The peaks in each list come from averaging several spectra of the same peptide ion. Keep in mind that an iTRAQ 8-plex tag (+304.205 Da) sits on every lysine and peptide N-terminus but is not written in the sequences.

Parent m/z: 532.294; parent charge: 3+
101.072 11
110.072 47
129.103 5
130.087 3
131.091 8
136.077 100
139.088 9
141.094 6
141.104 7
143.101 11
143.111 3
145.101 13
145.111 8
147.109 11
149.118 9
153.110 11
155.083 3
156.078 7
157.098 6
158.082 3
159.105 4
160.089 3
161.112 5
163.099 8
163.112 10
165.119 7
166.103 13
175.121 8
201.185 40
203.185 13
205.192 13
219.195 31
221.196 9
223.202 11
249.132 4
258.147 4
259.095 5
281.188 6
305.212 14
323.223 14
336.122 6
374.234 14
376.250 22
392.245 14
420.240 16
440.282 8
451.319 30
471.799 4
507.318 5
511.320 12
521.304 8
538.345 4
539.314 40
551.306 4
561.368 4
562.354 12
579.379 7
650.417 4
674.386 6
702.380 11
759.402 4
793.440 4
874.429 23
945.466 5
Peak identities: y1 +K at 451.319 | y2 +Q at 579.379 | y3 +A at 650.417 | b1 +S at 392.245 | b2 +F at 539.314 | b3 +Y at 702.380 | b4 +G at 759.402 | b5 +D at 874.429 | b6 +A at 945.466 | y2-H2O at 561.368 | y2-NH3 at 562.354 | b2-H2O at 521.304 | a2 at 511.320 | a3 at 674.386 | internal-YGD at 336.122 | Imm-Q at 101.072 | Imm-Y at 136.077 | intact tag at 305.212
Likeliest peptide: SFYGDAAQK
Confidence: 0.99
Elemental formula: C58[13C]14H111N17[15N]2O21; Share of listed intensity explained: 40%; Species: Escherichia coli; Order not shown by the fragments: none

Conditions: The sample originates from Escherichia coli. Fragmentation was carried out by HCD.